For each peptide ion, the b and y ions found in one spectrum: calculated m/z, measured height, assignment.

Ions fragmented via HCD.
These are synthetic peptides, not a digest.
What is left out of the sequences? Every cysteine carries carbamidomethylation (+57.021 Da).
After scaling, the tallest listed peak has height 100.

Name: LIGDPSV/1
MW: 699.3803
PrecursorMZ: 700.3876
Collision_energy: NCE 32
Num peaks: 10
205.118 8 y2+
227.175 15 b2+
284.197 3 b3+
302.171 100 y3+
399.224 12 b4+
417.198 5 y4+
474.219 2 y5+
496.277 3 b5+
583.309 2 b6+
587.304 3 y6+

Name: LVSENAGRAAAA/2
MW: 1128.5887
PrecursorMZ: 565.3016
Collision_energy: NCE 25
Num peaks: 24
161.092 13 y2+
213.160 47 b2+
232.129 2 y3+
300.192 6 b3+
303.166 1 y4+
351.188 2 y8++
414.222 1 b8++
429.234 3 b4+
449.741 18 b9++
459.225 12 y10++
485.259 23 b10++
508.760 4 y11++
516.289 18 y6+
520.778 20 b11++
543.277 3 b5+
587.326 11 y7+
614.314 3 b6+
701.369 23 y8+
827.437 3 b8+
830.411 11 y9+
898.474 4 b9+
917.444 100 y10+
969.511 14 b10+
1016.512 4 y11+

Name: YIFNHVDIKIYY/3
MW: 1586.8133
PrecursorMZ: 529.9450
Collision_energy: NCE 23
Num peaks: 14
182.081 5 y1+
277.155 14 b2+
345.145 4 y2+
501.756 1 b8++
525.785 4 y8++
565.803 5 b9++
582.806 4 y9++
622.345 2 b10++
656.340 100 y10++
699.408 1 y5+
703.877 1 b11++
712.882 17 y11++
814.435 4 y6+
913.503 1 y7+

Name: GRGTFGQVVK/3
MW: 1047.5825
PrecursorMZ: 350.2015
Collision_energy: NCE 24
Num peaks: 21
147.113 50 y1+
173.128 4 y3++
214.130 4 b2+
237.158 4 y4++
246.181 39 y2+
260.137 4 b5++
271.151 4 b3+
288.648 8 b6++
339.203 12 y6++
345.250 54 y3+
352.677 4 b7++
372.199 74 b4+
389.727 3 y7++
473.308 23 y4+
496.288 3 y9++
519.267 36 b5+
530.330 100 y5+
576.289 31 b6+
677.398 9 y6+
704.347 23 b7+
803.416 5 b8+

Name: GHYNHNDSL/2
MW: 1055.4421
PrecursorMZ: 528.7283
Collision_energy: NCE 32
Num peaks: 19
110.071 12 immonium H
132.102 9 y1+
195.088 100 b2+
219.134 12 y2+
305.130 14 b5++
358.151 14 b3+
362.152 24 b6++
419.665 97 b7++
448.204 2 y4+
463.181 45 b8++
472.194 19 b4+
500.218 10 y8++
585.263 17 y5+
609.253 17 b5+
699.306 10 y6+
723.296 6 b6+
838.323 10 b7+
862.369 31 y7+
925.355 7 b8+

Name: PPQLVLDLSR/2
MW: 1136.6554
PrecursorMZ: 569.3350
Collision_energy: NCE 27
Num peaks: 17
175.119 4 y1+
195.113 4 b2+
323.171 6 b3+
375.235 29 y3+
436.255 8 b4+
472.282 4 y8++
490.262 8 y4+
520.809 100 y9++
535.324 8 b5+
603.346 18 y5+
648.408 2 b6+
702.414 21 y6+
763.435 22 b7+
815.499 26 y7+
943.557 13 y8+
963.551 1 b9+
1040.610 20 y9+

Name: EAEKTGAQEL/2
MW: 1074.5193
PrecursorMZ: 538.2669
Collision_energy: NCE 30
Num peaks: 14
132.102 100 y1+
201.087 19 b2+
261.145 22 y2+
330.130 4 b3+
389.203 11 y3+
408.198 6 b8++
472.720 14 b9++
618.309 8 y6+
687.331 14 b7+
746.404 24 y7+
815.389 33 b8+
875.447 31 y8+
944.432 21 b9+
946.484 7 y9+

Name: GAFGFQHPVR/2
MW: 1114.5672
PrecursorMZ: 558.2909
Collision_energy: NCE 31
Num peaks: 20
129.066 7 b2+
175.119 21 y1+
274.187 5 y2+
276.134 13 b3+
318.682 4 y5++
333.156 19 b4+
371.240 97 y3+
392.217 12 y6++
420.727 42 y7++
480.224 10 b5+
494.262 71 y8++
508.299 66 y4+
529.780 8 y9++
608.283 4 b6+
636.358 52 y5+
745.342 16 b7+
783.426 37 y6+
840.448 100 y7+
941.463 2 b9+
987.516 26 y8+

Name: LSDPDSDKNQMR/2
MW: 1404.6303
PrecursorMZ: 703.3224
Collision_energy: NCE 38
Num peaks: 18
175.119 20 y1+
201.123 6 b2+
306.159 5 y2+
434.218 9 y3+
439.711 20 y7++
497.225 20 y8++
528.230 5 b5+
545.751 100 y9++
548.261 28 y4+
603.264 6 y10++
646.780 6 y11++
676.356 38 y5+
791.383 16 y6+
878.415 48 y7+
993.442 41 y8+
1090.495 50 y9+
1205.521 5 y10+
1292.554 5 y11+

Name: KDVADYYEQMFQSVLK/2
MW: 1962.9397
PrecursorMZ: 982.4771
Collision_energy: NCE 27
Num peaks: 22
147.113 80 y1+
260.197 100 y2+
343.198 20 b3+
414.235 40 b4+
446.297 40 y4+
529.262 60 b5+
574.356 40 y5+
692.325 40 b6+
803.348 20 b13++
852.465 40 y7+
855.388 20 b7+
980.523 40 y8+
984.431 20 b8+
1109.566 60 y9+
1112.490 20 b9+
1243.530 20 b10+
1272.629 80 y10+
1390.598 20 b11+
1435.693 80 y11+
1550.720 40 y12+
1621.757 40 y13+
1835.852 20 y15+

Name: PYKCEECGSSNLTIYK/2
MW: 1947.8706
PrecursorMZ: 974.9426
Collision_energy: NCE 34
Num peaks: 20
147.113 44 y1+
261.123 33 b2+
310.176 100 y2+
389.218 23 b3+
423.260 23 y3+
524.308 31 y4+
549.249 23 b4+
637.392 8 y5+
656.750 11 b11++
678.292 14 b5+
713.292 11 b12++
807.334 10 b6+
844.885 18 y14++
967.365 10 b7+
982.520 12 y9+
1111.418 8 b9+
1142.551 22 y10+
1271.594 9 y11+
1400.636 13 y12+
1560.667 24 y13+

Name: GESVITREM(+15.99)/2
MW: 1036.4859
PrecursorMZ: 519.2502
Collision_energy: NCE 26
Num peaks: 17
166.053 6 y1+
187.071 24 b2+
274.103 18 b3+
295.096 4 y2+
333.168 7 y5++
373.172 14 b4+
382.702 2 y6++
426.218 9 y7++
451.197 12 y3+
486.256 5 b5+
552.245 63 y4+
587.304 2 b6+
665.329 100 y5+
743.405 5 b7+
764.397 16 y6+
851.429 30 y7+
872.447 4 b8+

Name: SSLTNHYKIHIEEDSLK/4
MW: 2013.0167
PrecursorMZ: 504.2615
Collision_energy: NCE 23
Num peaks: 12
147.113 1 y1+
175.071 14 b2+
347.229 1 y3+
417.216 1 y7++
504.600 19 y12+++
542.614 4 y13+++
576.297 35 y14+++
591.298 3 y5+
613.992 100 y15+++
643.002 36 y16+++
687.867 3 y11++
720.341 3 y6+